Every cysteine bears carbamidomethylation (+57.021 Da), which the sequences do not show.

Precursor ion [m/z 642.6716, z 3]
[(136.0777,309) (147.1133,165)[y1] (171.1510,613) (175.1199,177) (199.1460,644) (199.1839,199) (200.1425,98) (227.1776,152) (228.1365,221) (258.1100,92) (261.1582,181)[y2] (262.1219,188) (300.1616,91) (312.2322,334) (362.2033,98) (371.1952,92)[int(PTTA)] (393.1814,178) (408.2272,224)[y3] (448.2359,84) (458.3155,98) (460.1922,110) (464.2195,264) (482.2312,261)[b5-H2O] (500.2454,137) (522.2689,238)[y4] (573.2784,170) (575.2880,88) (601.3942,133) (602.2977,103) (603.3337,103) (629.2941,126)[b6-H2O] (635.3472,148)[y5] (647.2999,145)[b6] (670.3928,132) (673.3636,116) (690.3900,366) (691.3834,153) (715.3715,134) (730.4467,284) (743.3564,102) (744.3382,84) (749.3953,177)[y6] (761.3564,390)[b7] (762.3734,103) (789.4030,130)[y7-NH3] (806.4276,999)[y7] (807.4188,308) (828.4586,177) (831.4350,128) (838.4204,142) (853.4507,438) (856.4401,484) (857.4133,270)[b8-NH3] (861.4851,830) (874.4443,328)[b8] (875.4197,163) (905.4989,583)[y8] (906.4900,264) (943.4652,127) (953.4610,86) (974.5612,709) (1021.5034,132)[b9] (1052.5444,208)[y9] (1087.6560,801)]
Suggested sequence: EPTTAFNLFVGNLNFNK
Certainty: firm
Elemental formula: C89H132N22O26
Precursor mass error: +12.8 ppm
Matched intensity: 31%
Backbone bonds with an ion: 11 of 16
Source protein: Nucleolin (NCL, P19338)
Species: Homo sapiens
Observed mass: 1924.993 Da
Cleavage: one end was not made by the enzyme

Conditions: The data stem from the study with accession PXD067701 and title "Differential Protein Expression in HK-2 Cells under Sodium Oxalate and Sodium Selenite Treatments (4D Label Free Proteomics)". Organism(s): Homo sapiens. Sample details: strain: HK-2; material: cells. Enzyme used for proteolysis: trypsin. Instrument used: Q Exactive. Fragmentation used: HCD.